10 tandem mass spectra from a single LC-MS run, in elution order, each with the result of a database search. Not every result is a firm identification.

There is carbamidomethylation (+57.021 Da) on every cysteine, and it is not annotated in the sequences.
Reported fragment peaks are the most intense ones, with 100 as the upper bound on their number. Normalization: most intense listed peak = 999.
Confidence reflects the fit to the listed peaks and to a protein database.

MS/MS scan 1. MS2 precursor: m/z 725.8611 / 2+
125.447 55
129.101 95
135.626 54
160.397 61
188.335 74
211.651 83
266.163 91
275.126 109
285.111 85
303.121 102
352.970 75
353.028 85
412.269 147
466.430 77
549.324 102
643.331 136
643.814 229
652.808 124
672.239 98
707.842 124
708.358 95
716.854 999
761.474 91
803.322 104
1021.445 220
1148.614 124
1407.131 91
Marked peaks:
precursor-H2O(2+)	716.854
b10-H2O(2+)	643.814
b8-H2O	1021.445
y3	412.269
y10(2+)	643.331
b10(2+)	652.808
y9	1148.614
a2	275.126
b6	803.322
y4	549.324
b2	303.121
b5-H2O	672.239
y1-H2O	129.101
y6	761.474
int HK	266.163
b2-H2O	285.111
Peptide candidates: {"(+27.99)-HHEEEIVHHKK": "85%"}
PTMs: formylation on the N-terminus | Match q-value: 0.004 | Protein's organism: Homo sapiens

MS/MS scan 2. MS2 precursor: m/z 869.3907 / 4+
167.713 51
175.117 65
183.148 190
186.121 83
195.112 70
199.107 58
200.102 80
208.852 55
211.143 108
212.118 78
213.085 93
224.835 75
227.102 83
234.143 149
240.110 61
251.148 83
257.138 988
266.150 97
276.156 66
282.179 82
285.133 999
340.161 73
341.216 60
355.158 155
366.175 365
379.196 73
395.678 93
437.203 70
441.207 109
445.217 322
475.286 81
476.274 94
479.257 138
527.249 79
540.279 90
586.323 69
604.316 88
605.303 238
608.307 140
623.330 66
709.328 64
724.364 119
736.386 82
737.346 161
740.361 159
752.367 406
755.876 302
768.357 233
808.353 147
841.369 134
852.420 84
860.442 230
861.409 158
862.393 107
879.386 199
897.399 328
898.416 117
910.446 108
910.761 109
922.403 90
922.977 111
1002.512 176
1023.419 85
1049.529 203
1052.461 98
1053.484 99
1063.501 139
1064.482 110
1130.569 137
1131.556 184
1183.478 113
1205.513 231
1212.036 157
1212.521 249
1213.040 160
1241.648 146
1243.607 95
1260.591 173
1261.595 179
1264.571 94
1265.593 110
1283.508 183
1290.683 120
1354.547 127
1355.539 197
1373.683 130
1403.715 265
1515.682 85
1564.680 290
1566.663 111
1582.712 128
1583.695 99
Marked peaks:
b2	285.133
a2	257.138
b7	752.367
b8(2+)	445.217
y14	1564.680
int PEAGIH	605.303
b14-H2O(2+)	768.357
y12+i	1355.539
y11	1283.508
y23(2+)	1212.036
int PEAG	355.158
y23(3+)	808.353
y12	1354.547
y20-H2O(2+)	1053.484
b11	1264.571
y4	476.274
y7(2+)	395.678
y3-H2O(2+)	186.121
int PLA	282.179
y2	276.156
Peptide candidates: {"HFPEAGIHYPDSTTGDGKPLATDYNGN(-17.03)CSLEK": "20%", "HFPEAGIHYPDSTTGDGKPLATDYN(-17.03)GNCSLEK": "20%"}
Localization is not certain.

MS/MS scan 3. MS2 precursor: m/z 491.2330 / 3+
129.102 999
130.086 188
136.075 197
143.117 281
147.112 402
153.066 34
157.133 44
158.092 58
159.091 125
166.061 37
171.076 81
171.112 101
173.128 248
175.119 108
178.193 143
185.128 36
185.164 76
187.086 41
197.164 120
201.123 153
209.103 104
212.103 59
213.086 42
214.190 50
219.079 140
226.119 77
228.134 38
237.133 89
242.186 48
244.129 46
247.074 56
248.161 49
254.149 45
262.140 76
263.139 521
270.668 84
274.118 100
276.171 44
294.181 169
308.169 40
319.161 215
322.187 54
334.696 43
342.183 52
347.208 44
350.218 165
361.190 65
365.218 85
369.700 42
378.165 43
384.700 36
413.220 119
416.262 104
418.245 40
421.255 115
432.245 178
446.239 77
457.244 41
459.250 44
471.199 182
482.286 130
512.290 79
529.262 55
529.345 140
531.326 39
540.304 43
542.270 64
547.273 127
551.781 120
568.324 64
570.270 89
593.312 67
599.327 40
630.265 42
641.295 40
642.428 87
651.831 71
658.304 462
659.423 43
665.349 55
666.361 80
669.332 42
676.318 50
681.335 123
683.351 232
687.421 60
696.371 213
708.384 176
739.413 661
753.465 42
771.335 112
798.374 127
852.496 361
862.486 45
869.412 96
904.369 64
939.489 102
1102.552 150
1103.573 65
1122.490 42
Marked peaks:
y1-H2O	129.102
y6	658.304
y1	147.112
b6	683.351
y3	319.161
y1-NH3	130.086
int HAFD	471.199
y4	432.245
b3	350.218
b4	421.255
y7-H2O	771.335
y2	262.140
a2	185.164
b5	568.324
y8	904.369
y5	529.262
b6(2+)	342.183
y2-H2O	244.129
y11(2+)	630.265
int VHA	308.169
Peptide candidates: {"IVHAFDMED(-18.01)LGDK": "45%", "IVHAFDME(-18.01)DLGDK": "35%", "IVHAFD(-18.01)MEDLGDK": "10%"}
Localization is not certain.
Protein's organism: Homo sapiens

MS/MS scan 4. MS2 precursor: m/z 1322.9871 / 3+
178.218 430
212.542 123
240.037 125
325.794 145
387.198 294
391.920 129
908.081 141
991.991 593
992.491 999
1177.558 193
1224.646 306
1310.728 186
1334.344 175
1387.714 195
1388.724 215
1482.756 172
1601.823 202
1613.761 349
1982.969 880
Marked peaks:
b19(2+)	992.491
y17	1982.969
y17(2+)	991.991
y11	1224.646
Peptide candidates: {"GVPVPTAKWTTDGSEIKTDEHYTVETDNFSSVLTIK picked at isotope +1": "55%"}

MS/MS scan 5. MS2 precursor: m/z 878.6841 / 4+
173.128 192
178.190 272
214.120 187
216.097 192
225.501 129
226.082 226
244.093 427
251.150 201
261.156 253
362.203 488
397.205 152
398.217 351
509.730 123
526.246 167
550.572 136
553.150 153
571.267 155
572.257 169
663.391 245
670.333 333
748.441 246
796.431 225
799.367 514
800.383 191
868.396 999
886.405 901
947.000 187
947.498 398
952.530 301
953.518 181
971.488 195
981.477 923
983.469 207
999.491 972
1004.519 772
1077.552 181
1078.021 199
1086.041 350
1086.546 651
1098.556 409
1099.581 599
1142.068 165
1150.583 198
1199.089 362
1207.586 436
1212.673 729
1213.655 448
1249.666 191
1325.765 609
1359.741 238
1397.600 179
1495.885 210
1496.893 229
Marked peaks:
b8-H2O	868.396
b9	999.491
b9-H2O	981.477
b8	886.405
y18(2+)	1004.519
y10	1212.673
y19(2+)+i	1086.546
y11	1325.765
y9	1099.581
b7	799.367
y3	362.203
y21(2+)	1207.586
int NE	244.093
b10	1098.556
y17(2+)+i	947.498
y21-NH3(2+)	1199.089
y19(2+)	1086.041
b6	670.333
y8	952.530
y2	261.156
y13(2+)	748.441
y11(2+)	663.391
y13+i	1496.893
int NE-H2O	226.082
y7	796.431
y13	1495.885
int HL	251.150
y20(2+)	1150.583
a9	971.488
int TN	216.097
y17(2+)	947.000
int NV	214.120
y19-NH3(2+)	1077.552
y20-NH3(2+)	1142.068
b5	571.267
Peptide candidates: {"FAHTNVESLVNEYDD(-18.01)NGEGIILFRPSHLTNK": "75%", "FAHTNVESLVNEYDDNGE(-18.01)GIILFRPSHLTNK": "5%", "FAHTNVESLVNEYD(-18.01)DNGEGIILFRPSHLTNK": "5%"}
Localization is not certain.
Protein's organism: Homo sapiens

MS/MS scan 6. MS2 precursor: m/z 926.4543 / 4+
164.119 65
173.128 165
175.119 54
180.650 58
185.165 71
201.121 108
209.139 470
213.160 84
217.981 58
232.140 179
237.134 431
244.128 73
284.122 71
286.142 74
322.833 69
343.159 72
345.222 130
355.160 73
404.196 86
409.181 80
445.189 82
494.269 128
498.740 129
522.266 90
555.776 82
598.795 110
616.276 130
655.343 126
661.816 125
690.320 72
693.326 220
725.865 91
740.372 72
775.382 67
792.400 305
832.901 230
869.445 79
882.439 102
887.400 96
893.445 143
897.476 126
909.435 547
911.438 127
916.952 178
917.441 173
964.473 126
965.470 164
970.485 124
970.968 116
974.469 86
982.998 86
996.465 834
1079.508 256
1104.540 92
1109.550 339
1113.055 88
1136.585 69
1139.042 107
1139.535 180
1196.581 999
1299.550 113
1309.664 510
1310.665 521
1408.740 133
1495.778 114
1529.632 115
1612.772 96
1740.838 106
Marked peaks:
y11	1196.581
y9	996.465
y8	909.435
y12+i	1310.665
y12	1309.664
a2	209.139
b2	237.134
y10	1109.550
b8	792.400
b11	1079.508
b17(2+)	832.901
b7	693.326
b23-NH3(2+)	1139.535
y2	232.140
b19-H2O(2+)	916.952
b19-NH3(2+)	917.441
int VT-CO	173.128
b9	893.445
y13	1408.740
y3	345.222
y9(2+)	498.740
a5	494.269
b10	964.473
y12(2+)	655.343
b13(2+)	661.816
y18(2+)	970.485
y14	1495.778
y11(2+)	598.795
int VT	201.121
b23-H2O(2+)	1139.042
b18(2+)	882.439
b22(2+)	1104.540
b5	522.266
y21(2+)	1113.055
int VI	213.160
int SIED	445.189
b4	409.181
int GDL	286.142
int LSGD(-18.01)	355.160
int DK	244.128
b14(2+)	690.320
int GDLG	343.159
int VI-CO	185.165
b16(2+)	775.382
y1	175.119
Peptide candidates: {"HVGDLGNVTADKDGVADVSIEDSVISLSGD(-18.01)HCIIGR": "85%"}
PTMs: dehydration on D30 | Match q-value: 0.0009 | Protein's organism: Homo sapiens

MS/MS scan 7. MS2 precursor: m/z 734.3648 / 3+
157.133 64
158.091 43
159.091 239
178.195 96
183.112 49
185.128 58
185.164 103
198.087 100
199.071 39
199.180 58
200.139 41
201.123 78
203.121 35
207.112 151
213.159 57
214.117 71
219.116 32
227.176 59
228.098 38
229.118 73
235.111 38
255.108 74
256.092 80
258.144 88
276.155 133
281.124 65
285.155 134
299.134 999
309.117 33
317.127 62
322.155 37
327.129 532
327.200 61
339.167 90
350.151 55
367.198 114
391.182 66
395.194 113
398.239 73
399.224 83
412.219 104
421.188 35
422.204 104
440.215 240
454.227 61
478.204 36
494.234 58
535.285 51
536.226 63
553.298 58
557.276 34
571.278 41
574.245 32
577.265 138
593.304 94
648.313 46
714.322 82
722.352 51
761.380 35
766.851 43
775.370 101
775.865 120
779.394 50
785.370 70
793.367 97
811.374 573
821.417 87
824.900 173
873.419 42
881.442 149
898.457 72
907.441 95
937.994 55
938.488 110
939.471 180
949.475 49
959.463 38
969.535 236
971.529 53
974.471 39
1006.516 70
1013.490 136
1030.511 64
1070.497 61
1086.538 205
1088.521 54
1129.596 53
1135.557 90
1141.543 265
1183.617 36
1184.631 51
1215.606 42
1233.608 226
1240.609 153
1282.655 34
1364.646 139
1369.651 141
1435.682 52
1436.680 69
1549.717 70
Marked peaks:
a4	299.134
y6	811.374
b4	327.129
b5	440.215
W immonium	159.091
y9	1233.608
y8	1086.538
y7	939.471
y13(2+)	824.900
y14(2+)	881.442
y10	1364.646
y4	577.265
int VNA	285.155
y2	276.155
y12(2+)+i	775.865
y15(2+)+i	938.488
a5	412.219
b5-H2O	422.204
y12(2+)	775.370
y6-H2O	793.367
int D(-18.01)GAL	339.167
y2-H2O	258.144
y5	714.322
b3	256.092
int LVNA	398.239
y12	1549.717
y11+i	1436.680
y3	391.182
int PHWD	536.226
int NAM	317.127
int LVN	327.200
b6	553.298
int AMF	350.151
y15(2+)	937.994
y11	1435.682
b6-H2O	535.285
y12-NH3(2+)	766.851
y9-H2O	1215.606
b2	199.071
a3	228.098
b4-H2O	309.117
Peptide candidates: {"TD(-18.01)GALLVNAMFFKPHWDEK": "65%", "T(-18.01)DGALLVNAMFFKPHWDEK": "25%"}
Localization is not certain.
Protein's organism: Homo sapiens

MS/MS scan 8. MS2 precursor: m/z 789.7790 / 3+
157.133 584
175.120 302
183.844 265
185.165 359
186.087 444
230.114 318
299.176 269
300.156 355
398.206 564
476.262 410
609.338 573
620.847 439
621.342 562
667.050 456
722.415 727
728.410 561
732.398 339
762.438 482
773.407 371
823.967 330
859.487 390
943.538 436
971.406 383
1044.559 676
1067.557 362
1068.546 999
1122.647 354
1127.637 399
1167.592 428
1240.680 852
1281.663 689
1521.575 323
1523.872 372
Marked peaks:
y11	1240.680
y6	722.415
y9	1044.559
a2	157.133
y5	609.338
y20(3+)	728.410
y14(2+)	762.438
y11(2+)	620.847
int PQHI	476.262
y7	859.487
y14	1523.872
y1	175.120
Peptide candidates: {"ALPSPQHILGLPVGQHIYLSAR": "90%"}
PTMs: none | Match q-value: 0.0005 | Protein's organism: Homo sapiens

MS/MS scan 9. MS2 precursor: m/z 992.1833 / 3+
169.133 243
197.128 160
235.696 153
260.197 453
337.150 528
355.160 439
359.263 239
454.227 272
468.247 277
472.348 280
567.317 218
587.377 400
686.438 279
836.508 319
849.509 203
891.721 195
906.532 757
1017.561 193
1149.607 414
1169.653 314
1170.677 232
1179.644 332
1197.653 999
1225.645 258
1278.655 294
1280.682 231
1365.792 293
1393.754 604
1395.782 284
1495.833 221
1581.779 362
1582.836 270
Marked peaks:
b11	1197.653
y8	906.532
b4-H2O	337.150
y2	260.197
b4	355.160
y10	1149.607
y5	587.377
y14	1581.779
b11-H2O	1179.644
b8	836.508
y11	1278.655
y4	472.348
y6	686.438
b5	468.247
int PV-CO	169.133
y3	359.263
b6	567.317
y7	849.509
y9-NH3	1017.561
int PV	197.128
Peptide candidates: {"ID(-18.01)GSLVIRPYTPVTSDEDQGYVDLVIK": "70%", "IDGS(-18.01)LVIRPYTPVTSDEDQGYVDLVIK": "15%"}
Localization is not certain.
Protein's organism: Homo sapiens

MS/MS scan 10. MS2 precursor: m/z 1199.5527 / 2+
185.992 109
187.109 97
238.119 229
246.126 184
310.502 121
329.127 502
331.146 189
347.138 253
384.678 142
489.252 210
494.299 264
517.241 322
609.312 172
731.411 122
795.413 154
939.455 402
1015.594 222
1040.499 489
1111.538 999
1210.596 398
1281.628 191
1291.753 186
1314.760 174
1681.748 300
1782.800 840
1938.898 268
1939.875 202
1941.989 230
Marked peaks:
y10	1111.538
y17	1782.800
b3-H2O	329.127
y9	1040.499
y8	939.455
y11	1210.596
b5	517.241
y16	1681.748
y19	1938.898
y4	494.299
b3	347.138
y12	1281.628
y5	609.312
y6	795.413
b2	187.109
Peptide candidates: {"VSCLGVTD(-18.01)DGMAVATGSWDSFLK": "45%", "VSCLGVTDD(-18.01)GMAVATGSWDSFLK": "45%"}
Localization is not certain.

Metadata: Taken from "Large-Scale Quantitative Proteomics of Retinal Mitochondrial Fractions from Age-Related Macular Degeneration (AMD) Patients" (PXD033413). The analysed material came from Homo sapiens. Experimental condition: material: retinal pigment epithelium, organelle-enriched fraction; clinical group: early AMD (Minnesota Grading System stage 2). Enzyme: trypsin. The experiment used Orbitrap Fusion Lumos as its mass spectrometer.